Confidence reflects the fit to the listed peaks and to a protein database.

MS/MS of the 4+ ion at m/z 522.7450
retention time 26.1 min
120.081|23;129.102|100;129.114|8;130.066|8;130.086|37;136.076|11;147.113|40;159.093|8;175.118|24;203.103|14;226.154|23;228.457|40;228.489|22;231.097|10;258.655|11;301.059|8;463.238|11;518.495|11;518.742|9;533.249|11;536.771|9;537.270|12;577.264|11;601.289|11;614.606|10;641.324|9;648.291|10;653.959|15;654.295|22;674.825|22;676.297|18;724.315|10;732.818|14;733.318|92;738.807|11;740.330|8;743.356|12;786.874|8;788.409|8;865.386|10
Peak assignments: y1 (147.113), y7 (788.409), y8(2+) (463.238), y9(2+) (536.771), y10(2+) (601.289), y11(2+) (674.825), y12(2+) (743.356), y14(2+) (865.386), y14(3+) (577.264), y16(3+) (653.959), b6 (740.330), y1-H2O (129.102), y1-NH3 (130.086), parent-NH3(4+) (518.495), F immonium (120.081), R immonium (129.114), parent-NH3(4+) iso1 (518.742), y9(2+) iso1 (537.270), y16(3+) iso1 (654.295)
Putative IDs:
1. KTEDEHFEFHSRPCPTK - very strong
Modified residues: none | Theoretical neutral mass: 2086.9531 Da | Precursor mass error: -1.0 ppm | Share of listed intensity explained: 51% | Precursor neutral mass: 2086.951 Da

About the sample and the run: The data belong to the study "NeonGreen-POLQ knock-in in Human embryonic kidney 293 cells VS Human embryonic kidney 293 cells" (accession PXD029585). Sample origin: Homo sapiens. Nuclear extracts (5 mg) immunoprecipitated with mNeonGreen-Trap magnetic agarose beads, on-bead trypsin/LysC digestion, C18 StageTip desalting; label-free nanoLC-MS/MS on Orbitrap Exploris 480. Conditions of this sample: strain: HEK-293T; material: nuclear extract; extract: mNeonGreen-Trap immunoprecipitation. Digested with trypsin. Setup: Orbitrap Exploris 480, HCD.